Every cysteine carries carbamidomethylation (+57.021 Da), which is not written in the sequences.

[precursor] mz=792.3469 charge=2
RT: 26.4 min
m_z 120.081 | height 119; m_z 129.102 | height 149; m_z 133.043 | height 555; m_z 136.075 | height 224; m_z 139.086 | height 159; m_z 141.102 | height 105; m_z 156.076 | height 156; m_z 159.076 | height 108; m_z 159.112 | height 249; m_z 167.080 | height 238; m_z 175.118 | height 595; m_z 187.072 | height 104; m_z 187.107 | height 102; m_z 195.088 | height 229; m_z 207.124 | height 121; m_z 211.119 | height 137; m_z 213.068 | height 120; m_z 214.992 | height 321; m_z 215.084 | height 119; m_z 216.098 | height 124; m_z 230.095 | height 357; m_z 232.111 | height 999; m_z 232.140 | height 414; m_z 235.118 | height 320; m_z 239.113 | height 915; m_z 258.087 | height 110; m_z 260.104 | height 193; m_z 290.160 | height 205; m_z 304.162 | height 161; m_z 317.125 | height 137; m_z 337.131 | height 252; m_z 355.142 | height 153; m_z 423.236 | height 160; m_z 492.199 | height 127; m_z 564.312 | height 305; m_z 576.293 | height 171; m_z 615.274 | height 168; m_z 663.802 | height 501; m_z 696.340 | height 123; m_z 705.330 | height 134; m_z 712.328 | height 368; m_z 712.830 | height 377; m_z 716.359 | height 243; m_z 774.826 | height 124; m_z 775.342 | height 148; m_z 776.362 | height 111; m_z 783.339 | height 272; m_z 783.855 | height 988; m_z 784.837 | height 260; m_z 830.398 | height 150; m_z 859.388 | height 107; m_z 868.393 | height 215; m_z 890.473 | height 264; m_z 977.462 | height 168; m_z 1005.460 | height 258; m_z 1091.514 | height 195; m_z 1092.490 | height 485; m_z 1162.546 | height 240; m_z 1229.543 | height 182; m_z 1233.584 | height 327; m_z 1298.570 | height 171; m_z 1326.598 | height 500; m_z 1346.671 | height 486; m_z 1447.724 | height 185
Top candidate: CPPHSHYELCQR, probability 99%
PTMs: only the fixed ones; Formula: C66H98N22O20S2; Calculated monoisotopic mass: 1582.6769 Da; Error: +1.5 ppm; Bonds covered: 9 of 11; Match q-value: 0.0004; Protein match: Mucin-2 (Fcgbpl1, E9PVG8); Organism: Mus musculus; Cleavage: one end was not made by the enzyme
Fragment assignments:
m_z 120.081 | height 119 | ann ?; m_z 129.102 | height 149 | ann ?; m_z 133.043 | height 555 | ann a1; m_z 136.075 | height 224 | ann imm Y; m_z 139.086 | height 159 | ann ?; m_z 141.102 | height 105 | ann ?; m_z 156.076 | height 156 | ann ?; m_z 159.076 | height 108 | ann ?; m_z 159.112 | height 249 | ann ?; m_z 167.080 | height 238 | ann ?; m_z 175.118 | height 595 | ann y1; m_z 187.072 | height 104 | ann ?; m_z 187.107 | height 102 | ann ?; m_z 195.088 | height 229 | ann ?; m_z 207.124 | height 121 | ann ?; m_z 211.119 | height 137 | ann ?; m_z 213.068 | height 120 | ann ?; m_z 214.992 | height 321 | ann ?; m_z 215.084 | height 119 | ann ?; m_z 216.098 | height 124 | ann ?; m_z 230.095 | height 357 | ann a2; m_z 232.111 | height 999 | ann ?; m_z 232.140 | height 414 | ann ?; m_z 235.118 | height 320 | ann ?; m_z 239.113 | height 915 | ann ?; m_z 258.087 | height 110 | ann b2; m_z 260.104 | height 193 | ann ?; m_z 290.160 | height 205 | ann ?; m_z 304.162 | height 161 | ann ?; m_z 317.125 | height 137 | ann ?; m_z 337.131 | height 252 | ann b3-H2O; m_z 355.142 | height 153 | ann b3; m_z 423.236 | height 160 | ann ?; m_z 492.199 | height 127 | ann b4; m_z 564.312 | height 305 | ann ?; m_z 576.293 | height 171 | ann y4; m_z 615.274 | height 168 | ann y9^2; m_z 663.802 | height 501 | ann y10^2; m_z 696.340 | height 123 | ann ?; m_z 705.330 | height 134 | ann y5; m_z 712.328 | height 368 | ann y11^2; m_z 712.830 | height 377 | ann y11^2+i; m_z 716.359 | height 243 | ann ?; m_z 774.826 | height 124 | ann ?; m_z 775.342 | height 148 | ann ?; m_z 776.362 | height 111 | ann ?; m_z 783.339 | height 272 | ann precursor-H2O^2; m_z 783.855 | height 988 | ann ?; m_z 784.837 | height 260 | ann ?; m_z 830.398 | height 150 | ann ?; m_z 859.388 | height 107 | ann ?; m_z 868.393 | height 215 | ann y6; m_z 890.473 | height 264 | ann ?; m_z 977.462 | height 168 | ann ?; m_z 1005.460 | height 258 | ann y7; m_z 1091.514 | height 195 | ann ?; m_z 1092.490 | height 485 | ann y8; m_z 1162.546 | height 240 | ann ?; m_z 1229.543 | height 182 | ann y9; m_z 1233.584 | height 327 | ann ?; m_z 1298.570 | height 171 | ann ?; m_z 1326.598 | height 500 | ann y10; m_z 1346.671 | height 486 | ann ?; m_z 1447.724 | height 185 | ann ?

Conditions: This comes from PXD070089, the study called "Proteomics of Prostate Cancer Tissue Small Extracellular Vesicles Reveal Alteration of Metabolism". Organism: Mus musculus. Experimental condition: material: prostate tissue small extracellular vesicles; extract: ultracentrifugation with iodixanol density cushion. For digestion, trypsin was used. Data were collected with HCD fragmentation on Q Exactive HF.